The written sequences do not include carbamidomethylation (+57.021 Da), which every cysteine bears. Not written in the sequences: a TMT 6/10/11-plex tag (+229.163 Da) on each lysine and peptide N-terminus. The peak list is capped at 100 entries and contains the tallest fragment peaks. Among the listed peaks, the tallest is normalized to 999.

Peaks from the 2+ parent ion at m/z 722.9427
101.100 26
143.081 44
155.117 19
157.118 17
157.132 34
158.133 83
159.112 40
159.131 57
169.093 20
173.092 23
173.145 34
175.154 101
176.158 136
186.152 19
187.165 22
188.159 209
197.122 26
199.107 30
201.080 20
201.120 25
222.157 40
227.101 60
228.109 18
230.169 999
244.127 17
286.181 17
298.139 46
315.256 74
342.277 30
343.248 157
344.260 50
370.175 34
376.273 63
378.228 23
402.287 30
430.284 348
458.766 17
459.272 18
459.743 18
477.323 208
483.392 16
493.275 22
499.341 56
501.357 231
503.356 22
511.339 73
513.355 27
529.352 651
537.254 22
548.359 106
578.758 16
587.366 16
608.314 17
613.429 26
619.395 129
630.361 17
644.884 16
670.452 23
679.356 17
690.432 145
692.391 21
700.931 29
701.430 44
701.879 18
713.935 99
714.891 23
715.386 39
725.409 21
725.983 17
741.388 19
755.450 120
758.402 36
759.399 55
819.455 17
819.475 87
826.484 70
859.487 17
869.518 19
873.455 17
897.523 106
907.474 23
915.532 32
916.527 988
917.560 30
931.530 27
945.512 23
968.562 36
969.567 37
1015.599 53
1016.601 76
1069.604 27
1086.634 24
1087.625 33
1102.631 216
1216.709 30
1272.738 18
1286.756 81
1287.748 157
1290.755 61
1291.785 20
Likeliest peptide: ISVPEAAATK
Match confidence: secure, 99%
Formula: C59[13C]8H115N13[15N]2O19 | Precursor error: +0.4 ppm | Backbone bonds with an ion: 9 of 9 | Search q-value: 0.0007 | From protein: Uncharacterized protein (HaLaN_13955, A0A699ZNA9) | Location: 85-94 | Order taken from the database: none
Assigned peaks: y1+ (376.273), y2+ (477.323), y3+ (548.359), y4+ (619.395), y5+ (690.432), y6+ (819.475), y7+ (916.527), y7++ (458.766), y8+ (1015.599), y9+ (1102.631), b1+ (343.248), b2+ (430.284), b3+ (529.352), b5+ (755.450), b6+ (826.484), b7+ (897.523), b8+ (968.562), b9+ (1069.604), b3-H2O+ (511.339), a1+ (315.256), a2+ (402.287), a3+ (501.357), precursor-H2O++ (713.935), internal-AA (143.081), internal-AT (173.092), internal-PE-CO (199.107), internal-PE (227.101), internal-AAT (244.127), internal-PEA (298.139), tag ion (230.169), b8+ isotope (969.567)

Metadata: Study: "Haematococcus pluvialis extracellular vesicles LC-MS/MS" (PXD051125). Conditions of this sample: organism: Haematococcus pluvialis; material: extracellular vesicles from culture medium; treatment: high light (350 µmol/m2/s) and sodium acetate (45 mM) stress; extract: exosome protein extraction kit, tryptic peptides; method: TMT labelling, HPLC fractionation, LC-MS/MS. Digest: trypsin.